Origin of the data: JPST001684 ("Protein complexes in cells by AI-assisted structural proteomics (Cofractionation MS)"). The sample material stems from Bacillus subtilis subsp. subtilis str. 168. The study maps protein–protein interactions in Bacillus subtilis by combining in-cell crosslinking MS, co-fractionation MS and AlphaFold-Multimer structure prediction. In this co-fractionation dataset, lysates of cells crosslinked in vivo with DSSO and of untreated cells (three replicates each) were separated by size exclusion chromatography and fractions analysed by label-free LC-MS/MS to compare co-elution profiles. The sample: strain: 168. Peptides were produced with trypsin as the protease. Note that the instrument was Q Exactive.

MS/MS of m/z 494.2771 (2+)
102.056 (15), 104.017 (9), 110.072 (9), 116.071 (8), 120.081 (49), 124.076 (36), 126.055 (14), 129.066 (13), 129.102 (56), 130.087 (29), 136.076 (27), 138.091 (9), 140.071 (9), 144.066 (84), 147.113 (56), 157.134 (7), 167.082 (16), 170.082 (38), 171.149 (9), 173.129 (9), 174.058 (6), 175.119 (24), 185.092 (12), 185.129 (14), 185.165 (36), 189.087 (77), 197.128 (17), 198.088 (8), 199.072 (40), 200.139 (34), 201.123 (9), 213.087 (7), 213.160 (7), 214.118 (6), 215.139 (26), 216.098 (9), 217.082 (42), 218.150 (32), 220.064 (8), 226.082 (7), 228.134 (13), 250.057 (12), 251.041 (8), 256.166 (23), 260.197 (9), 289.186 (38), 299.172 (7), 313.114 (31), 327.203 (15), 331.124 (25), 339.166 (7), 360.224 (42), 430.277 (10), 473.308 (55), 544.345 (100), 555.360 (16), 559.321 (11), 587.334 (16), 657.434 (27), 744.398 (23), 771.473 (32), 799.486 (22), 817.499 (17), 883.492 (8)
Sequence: DTNLALAAAK
Certainty: confident
Other possibilities: none found
Modifications: none; Elemental formula: C42H74N12O15; Share of listed intensity explained: 55%; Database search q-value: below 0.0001; Source protein: Uncharacterized oxidoreductase YfjR (yfjR, O34969); Organism: Bacillus subtilis; Precursor neutral mass: 986.540 Da; Stretches of unproven order: D1-T2
Annotation: 129.10 (y(1)-18) | 130.09 (y(1)-17) | 147.11 (y(1)) | 157.13 (int(LA-28)) | 185.13 (int(LA)) | 189.09 (a(2)) | 198.09 (int(TN-18)) | 199.07 (b(2)-18) | 200.14 (y(2)-18) | 201.12 (y(2)-17) | 214.12 (int(AAA)) | 216.10 (int(TN)) | 217.08 (b(2)) | 218.15 (y(2)) | 228.13 (int(NL)) | 256.17 (int(ALA)) | 289.19 (y(3)) | 299.17 (int(NLA)) | 313.11 (b(3)-18) | 327.20 (int(ALAA)) | 331.12 (b(3)) | 360.22 (y(4)) | 473.31 (y(5)) | 544.35 (y(6)) | 657.43 (y(7)) | 771.47 (y(8))